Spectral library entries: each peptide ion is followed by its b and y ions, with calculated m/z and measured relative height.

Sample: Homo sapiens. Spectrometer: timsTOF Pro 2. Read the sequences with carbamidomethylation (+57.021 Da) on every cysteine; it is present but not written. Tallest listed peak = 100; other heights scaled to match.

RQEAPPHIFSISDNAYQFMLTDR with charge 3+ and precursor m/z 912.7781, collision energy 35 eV
391.194 26 "y3"; 408.709 100 "b7^2"; 504.278 29 "y4"; 538.785 39 "b9^2"; 582.299 31 "b5";
582.301 35 "b10^2"; 635.318 66 "y5"; 638.844 39 "b11^2"; 682.359 34 "b12^2"; 739.873 55 "b13^2";
782.387 19 "y6"; 796.894 33 "b14^2"; 832.413 41 "b15^2"; 910.445 14 "y7"; 977.974 25 "b17^2";
1029.491 27 "y17^2"; 1073.508 26 "y8"; 1117.028 31 "b19^2"; 1144.546 18 "y9"; 1173.570 34 "b20^2";
1276.680 14 "b11"; 1281.608 19 "b22^2"; 1373.615 42 "y11"; 1460.647 20 "y12"

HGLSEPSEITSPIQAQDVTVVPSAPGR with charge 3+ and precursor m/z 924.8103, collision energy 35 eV
292.661 4 "y6^2"; 329.193 15 "y3"; 391.730 14 "y8^2"; 400.230 13 "y4"; 487.262 12 "y5";
584.315 100 "y6"; 683.383 50 "y7"; 782.452 48 "y8"; 837.374 15 "b8"; 861.463 14 "y17^2";
968.529 5 "y19^2"; 995.989 24 "b19^2"; 1045.524 11 "b20^2"; 1095.058 37 "b21^2"; 1143.584 14 "b22^2";
1187.100 16 "b23^2"; 1222.619 2 "b24^2"; 1233.130 15 "y24^2"

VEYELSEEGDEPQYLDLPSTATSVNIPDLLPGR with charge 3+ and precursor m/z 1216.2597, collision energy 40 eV
329.193 83 "y3"; 392.182 65 "b3"; 442.277 62 "y4"; 555.361 72 "y5"; 634.308 67 "b5";
670.388 25 "y6"; 721.340 43 "b6"; 727.404 69 "y14^2"; 767.441 100 "y7"; 819.446 83 "y16^2";
880.525 45 "y8"; 933.502 57 "y18^2"; 979.425 48 "b8"; 990.044 65 "y19^2"; 994.568 40 "y9";
1071.576 55 "y20^2"; 1093.636 52 "y10"; 1135.605 67 "y21^2"; 1151.474 12 "b10"; 1180.668 79 "y11";
1184.131 36 "y22^2"; 1248.653 56 "y23^2"; 1280.516 46 "b11"; 1281.716 36 "y12"; 1306.166 88 "y24^2";
1352.753 61 "y13"; 1453.801 12 "y14"; 1505.628 15 "b13"

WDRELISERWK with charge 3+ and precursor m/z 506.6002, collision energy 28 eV
245.150 16 "y3^2"; 294.132 16 "b4^2"; 302.114 12 "b2"; 333.192 6 "y2"; 350.674 33 "b5^2";
353.188 21 "y5^2"; 407.216 11 "b6^2"; 409.730 26 "y6^2"; 458.215 17 "b3"; 466.272 21 "y7^2";
489.293 22 "y3"; 515.254 9 "b8^2"; 530.793 12 "y8^2"; 587.257 60 "b4"; 593.304 4 "b9^2";
608.844 24 "y9^2"; 618.336 56 "y4"; 666.357 57 "y10^2"; 686.344 13 "b10^2"; 700.341 100 "b5";
705.368 98 "y5"; 813.425 15 "b6"; 818.452 75 "y6"; 900.457 5 "b7"; 931.536 5 "y7";
1029.500 7 "b8"; 1060.579 6 "y8"

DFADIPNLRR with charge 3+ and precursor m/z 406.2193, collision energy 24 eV
328.204 96 "y5^2"; 384.746 90 "y6^2"; 442.259 100 "y7^2"; 477.778 85 "y8^2"; 558.347 54 "y4";
655.400 31 "y5"

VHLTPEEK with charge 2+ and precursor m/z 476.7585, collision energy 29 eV
237.135 16 "b2"; 276.155 6 "y2"; 350.219 30 "b3"; 405.198 10 "y3"; 451.266 26 "b4";
502.251 100 "y4"; 548.319 3 "b5"; 603.298 68 "y5"; 677.362 14 "b6"; 716.383 74 "y6";
806.404 4 "b7"; 853.441 13 "y7"

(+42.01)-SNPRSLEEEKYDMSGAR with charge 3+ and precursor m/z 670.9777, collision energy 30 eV
390.210 44 "y4"; 464.221 88 "y8^2"; 497.247 39 "b4"; 521.250 48 "y5"; 528.743 100 "y9^2";
542.749 51 "b9^2"; 636.277 70 "y6"; 688.328 77 "b11^2"; 697.363 37 "b6"; 745.842 69 "b12^2";
799.340 49 "y7"; 826.405 65 "b7"; 883.388 65 "b15^2"; 927.435 27 "y8"; 955.448 83 "b8";
1056.478 31 "y9"; 1084.491 43 "b9"